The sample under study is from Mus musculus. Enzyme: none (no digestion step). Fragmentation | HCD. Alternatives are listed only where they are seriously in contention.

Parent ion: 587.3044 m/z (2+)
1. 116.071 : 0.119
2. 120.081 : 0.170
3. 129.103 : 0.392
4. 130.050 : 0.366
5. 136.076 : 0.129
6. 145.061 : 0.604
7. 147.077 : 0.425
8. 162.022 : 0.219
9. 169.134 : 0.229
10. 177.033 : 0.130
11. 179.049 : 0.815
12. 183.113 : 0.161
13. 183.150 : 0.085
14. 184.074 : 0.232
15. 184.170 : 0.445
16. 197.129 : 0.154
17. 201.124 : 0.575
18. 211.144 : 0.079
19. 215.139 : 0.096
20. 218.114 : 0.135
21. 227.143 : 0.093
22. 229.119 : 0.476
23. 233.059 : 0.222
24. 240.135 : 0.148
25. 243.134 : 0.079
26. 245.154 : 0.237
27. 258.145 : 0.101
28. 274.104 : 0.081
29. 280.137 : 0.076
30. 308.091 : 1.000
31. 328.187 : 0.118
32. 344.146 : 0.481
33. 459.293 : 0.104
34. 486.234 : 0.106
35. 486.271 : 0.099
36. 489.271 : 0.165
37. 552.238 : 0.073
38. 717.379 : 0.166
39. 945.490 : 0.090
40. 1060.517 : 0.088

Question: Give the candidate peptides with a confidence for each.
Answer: IDDLEEKLAQ
P(correct): 99%

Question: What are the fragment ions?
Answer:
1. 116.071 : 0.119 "unassigned"
2. 120.081 : 0.170 "unassigned"
3. 129.103 : 0.392 "unassigned"
4. 130.050 : 0.366 "y1-NH3"
5. 136.076 : 0.129 "unassigned"
6. 145.061 : 0.604 "unassigned"
7. 147.077 : 0.425 "y1"
8. 162.022 : 0.219 "unassigned"
9. 169.134 : 0.229 "unassigned"
10. 177.033 : 0.130 "unassigned"
11. 179.049 : 0.815 "unassigned"
12. 183.113 : 0.161 "unassigned"
13. 183.150 : 0.085 "unassigned"
14. 184.074 : 0.232 "unassigned"
15. 184.170 : 0.445 "unassigned"
16. 197.129 : 0.154 "unassigned"
17. 201.124 : 0.575 "a2"
18. 211.144 : 0.079 "unassigned"
19. 215.139 : 0.096 "unassigned"
20. 218.114 : 0.135 "y2"
21. 227.143 : 0.093 "unassigned"
22. 229.119 : 0.476 "b2"
23. 233.059 : 0.222 "unassigned"
24. 240.135 : 0.148 "unassigned"
25. 243.134 : 0.079 "unassigned"
26. 245.154 : 0.237 "unassigned"
27. 258.145 : 0.101 "unassigned"
28. 274.104 : 0.081 "unassigned"
29. 280.137 : 0.076 "unassigned"
30. 308.091 : 1.000 "unassigned"
31. 328.187 : 0.118 "unassigned"
32. 344.146 : 0.481 "b3"
33. 459.293 : 0.104 "y4"
34. 486.234 : 0.106 "unassigned"
35. 486.271 : 0.099 "unassigned"
36. 489.271 : 0.165 "unassigned"
37. 552.238 : 0.073 "unassigned"
38. 717.379 : 0.166 "y6"
39. 945.490 : 0.090 "y8"
40. 1060.517 : 0.088 "y9"

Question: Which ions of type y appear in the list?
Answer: y1, y2, y4, y6, y8 and y9.

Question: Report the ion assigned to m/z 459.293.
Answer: Ion y4 is the peak at m/z 459.293: the last 4 residues (KLAQ), charge 1+.

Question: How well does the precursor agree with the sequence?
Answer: From the calculated m/z, 587.3035, an error of +1.5 ppm follows.